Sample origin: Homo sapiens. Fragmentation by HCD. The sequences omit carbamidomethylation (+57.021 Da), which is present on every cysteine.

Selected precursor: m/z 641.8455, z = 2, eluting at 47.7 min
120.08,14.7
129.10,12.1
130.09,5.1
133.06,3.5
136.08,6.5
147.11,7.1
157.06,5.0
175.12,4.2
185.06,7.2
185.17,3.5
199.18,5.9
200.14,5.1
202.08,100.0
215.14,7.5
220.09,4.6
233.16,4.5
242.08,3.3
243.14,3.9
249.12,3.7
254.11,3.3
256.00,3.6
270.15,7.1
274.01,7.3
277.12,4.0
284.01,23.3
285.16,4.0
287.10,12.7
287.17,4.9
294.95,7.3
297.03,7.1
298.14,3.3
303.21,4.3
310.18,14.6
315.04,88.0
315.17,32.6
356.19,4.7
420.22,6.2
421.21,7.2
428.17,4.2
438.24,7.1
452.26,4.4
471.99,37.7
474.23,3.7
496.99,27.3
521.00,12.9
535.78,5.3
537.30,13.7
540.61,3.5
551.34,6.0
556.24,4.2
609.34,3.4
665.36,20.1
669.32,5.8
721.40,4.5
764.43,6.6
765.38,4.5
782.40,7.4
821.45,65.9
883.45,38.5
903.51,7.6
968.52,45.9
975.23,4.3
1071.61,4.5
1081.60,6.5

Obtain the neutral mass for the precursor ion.
Multiplying (m/z − 1.00728) by 2 gives a neutral mass of 1281.676 Da.

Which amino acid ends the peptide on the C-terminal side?
It is lysine (K).

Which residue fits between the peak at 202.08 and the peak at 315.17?
The two peaks differ by 113.09; this matches leucine or isoleucine (L/I), residue mass 113.08.

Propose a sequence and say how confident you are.
SNLFGVQVQYK [near certain, 99%]

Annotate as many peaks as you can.
120.08 Imm-F
129.10 y1-H2O
130.09 y1-NH3
136.08 Imm-Y
147.11 y1
185.06 b2-NH3
202.08 b2
285.16 int. GVQ
287.17 a3
298.14 b3-NH3
310.18 y2
315.17 b3
356.19 int. QVQ
420.22 y3-H2O
421.21 y3-NH3
438.24 y3
537.30 y4
665.36 y5
764.43 y6
821.45 y7
968.52 y8
1081.60 y9

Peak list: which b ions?
b2 and b3.